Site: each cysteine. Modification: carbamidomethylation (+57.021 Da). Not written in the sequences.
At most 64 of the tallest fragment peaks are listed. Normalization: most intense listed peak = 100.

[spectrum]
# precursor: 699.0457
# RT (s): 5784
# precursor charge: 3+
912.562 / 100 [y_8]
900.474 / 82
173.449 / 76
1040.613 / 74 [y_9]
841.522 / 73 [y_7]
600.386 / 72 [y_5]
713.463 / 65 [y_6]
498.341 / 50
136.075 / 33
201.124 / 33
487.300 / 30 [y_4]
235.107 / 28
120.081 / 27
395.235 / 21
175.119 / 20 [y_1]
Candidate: QLETQNNNLQAQILALQR
ID confidence: 90%
Mods: none; Formula: C88H151N29O30; Theoretical neutral mass: 2094.1182 Da; Share of listed intensity explained: 55%; Bonds covered: 7 of 17; Source protein: Girdin (CCDC88A, Q3V6T2); Residues: 1071-1088

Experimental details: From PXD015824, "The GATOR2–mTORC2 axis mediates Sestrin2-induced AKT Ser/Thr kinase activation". This sample is of Homo sapiens origin. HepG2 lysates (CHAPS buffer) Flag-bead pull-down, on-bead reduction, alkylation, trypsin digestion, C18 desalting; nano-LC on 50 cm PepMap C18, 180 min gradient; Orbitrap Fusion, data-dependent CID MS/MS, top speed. The sample: strain: HepG2; material: cell lysate; extract: anti-Flag pull-down; time: 24 h after adenovirus. enzyme=trypsin. The instrument was Orbitrap Fusion, and the fragmentation method was HCD.